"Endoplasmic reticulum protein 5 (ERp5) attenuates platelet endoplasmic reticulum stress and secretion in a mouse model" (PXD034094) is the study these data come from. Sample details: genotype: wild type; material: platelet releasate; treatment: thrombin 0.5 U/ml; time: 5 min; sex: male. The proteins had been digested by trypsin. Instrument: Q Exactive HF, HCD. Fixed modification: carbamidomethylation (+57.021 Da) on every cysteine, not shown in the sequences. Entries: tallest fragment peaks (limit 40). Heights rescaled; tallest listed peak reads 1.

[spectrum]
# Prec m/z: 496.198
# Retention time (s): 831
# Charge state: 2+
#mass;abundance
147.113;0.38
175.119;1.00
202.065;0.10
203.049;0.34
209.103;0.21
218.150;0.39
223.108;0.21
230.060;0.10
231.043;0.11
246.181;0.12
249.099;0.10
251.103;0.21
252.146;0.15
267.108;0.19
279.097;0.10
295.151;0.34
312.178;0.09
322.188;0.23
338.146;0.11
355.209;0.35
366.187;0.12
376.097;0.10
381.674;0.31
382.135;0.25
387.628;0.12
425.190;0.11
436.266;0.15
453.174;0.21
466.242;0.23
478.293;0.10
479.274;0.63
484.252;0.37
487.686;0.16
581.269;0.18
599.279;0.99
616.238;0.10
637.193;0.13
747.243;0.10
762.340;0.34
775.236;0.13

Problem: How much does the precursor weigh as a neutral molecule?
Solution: The value is 990.381 Da, the product of (m/z − 1.00728) and 2.

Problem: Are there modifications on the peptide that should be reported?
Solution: Yes - dehydration on S2.

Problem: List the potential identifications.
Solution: CS(-18.01)YDEHAK (good)

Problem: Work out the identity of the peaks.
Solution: 147.113 (y1); 218.150 (y2); 355.209 (y3); 484.252 (y4); 599.279 (y5); 762.340 (y6); 381.674 (y6++); 230.060 (b2); 637.193 (b5); 387.628 (b6++); 466.242 (y4-H2O); 581.269 (y5-H2O); 202.065 (a2); 487.686 (precursor-NH3++); 209.103 (int. HA); 249.099 (int. EH-H2O); 251.103 (int. YD-CO); 267.108 (int. EH); 279.097 (int. YD); 338.146 (int. EHA); 382.135 (int. DEH); 453.174 (int. DEHA)

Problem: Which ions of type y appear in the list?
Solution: y1, y2, y3, y4, y5 and y6.